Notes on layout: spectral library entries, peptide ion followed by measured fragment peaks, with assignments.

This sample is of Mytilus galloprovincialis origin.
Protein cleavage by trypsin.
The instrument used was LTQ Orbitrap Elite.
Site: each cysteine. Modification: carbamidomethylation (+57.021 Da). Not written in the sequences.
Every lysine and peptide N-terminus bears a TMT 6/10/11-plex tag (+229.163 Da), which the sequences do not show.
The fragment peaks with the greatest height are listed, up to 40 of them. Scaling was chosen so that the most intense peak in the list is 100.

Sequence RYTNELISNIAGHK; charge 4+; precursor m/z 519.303
110.072 : 61 "imm. H"
120.082 : 6
159.093 : 14
167.094 : 6
175.120 : 6
202.083 : 6 "int SN"
230.172 : 63 "tag ion"
248.183 : 39
251.249 : 42
253.244 : 35
253.256 : 49
255.250 : 46
255.262 : 34
257.257 : 32
259.263 : 36
259.276 : 31
261.270 : 42
285.684 : 6 "y3(2+)"
376.278 : 72 "y1"
513.338 : 39 "y2"
570.359 : 39 "y3"
619.345 : 13
641.398 : 29 "y4"
695.382 : 6
747.402 : 8 "b4-NH3"
830.594 : 6
865.482 : 43 "a5"
876.448 : 10 "b5-NH3"
882.508 : 8
893.473 : 100 "b5"
978.565 : 24 "a6"
989.530 : 8 "b6-NH3"
1006.559 : 96 "b6"
1037.630 : 26
1091.642 : 17 "a7"
1119.636 : 38 "b7"
1178.678 : 13 "a8"
1188.661 : 45 "b8-H2O"
1206.677 : 29 "b8"
1320.711 : 36 "b9"
Probability correct: 99%

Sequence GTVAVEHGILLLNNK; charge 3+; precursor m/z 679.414
110.071 : 96 "imm. H"
120.080 : 10
136.075 : 8
143.118 : 7
159.091 : 7
167.092 : 8
195.087 : 13
230.170 : 98 "tag ion"
248.181 : 34
253.242 : 67
253.254 : 97
255.248 : 75
255.260 : 83
257.254 : 54
257.267 : 44
259.261 : 52
261.268 : 58
284.196 : 7 "int GIL"
330.270 : 8
376.276 : 27 "y1"
429.265 : 12
459.311 : 8 "a3"
487.307 : 18 "b3"
490.317 : 15 "y2"
558.344 : 65 "b4"
604.361 : 21 "y3"
629.416 : 7 "a5"
657.411 : 51 "b5"
717.445 : 27 "y4"
786.454 : 100 "b6"
830.534 : 17 "y5"
980.536 : 40 "b8"
1073.906 : 7
1117.672 : 8
1285.727 : 8
1292.925 : 7
1507.844 : 7
1621.497 : 7
1962.908 : 8
1965.400 : 9
Probability correct: 99%

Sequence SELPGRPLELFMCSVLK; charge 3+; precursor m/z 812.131
120.082 : 7 "imm. F"
183.150 : 8
186.155 : 6
188.161 : 6
230.172 : 56 "tag ion"
248.183 : 5
251.249 : 100
253.243 : 63
253.256 : 89
255.250 : 59
255.263 : 55
257.257 : 58
259.263 : 46
259.276 : 32
261.270 : 48
269.163 : 5
294.158 : 18
317.204 : 5 "b1"
340.189 : 15 "int ELP"
376.278 : 28 "y1"
418.253 : 8 "y5(2+)"
443.309 : 7
446.248 : 33 "b2"
489.363 : 19 "y2"
531.340 : 9 "a3"
559.333 : 45 "b3"
588.432 : 7 "y3"
675.463 : 8 "y4"
713.406 : 5 "b5"
730.434 : 8
835.490 : 10 "y5"
852.484 : 29 "b6-NH3"
966.537 : 10 "y6"
1062.612 : 5 "b8-NH3"
1113.605 : 12 "y7"
1139.623 : 12
1191.656 : 10 "b9-NH3"
1468.843 : 9 "b11"
1565.850 : 10
1818.915 : 7
Probability correct: 99%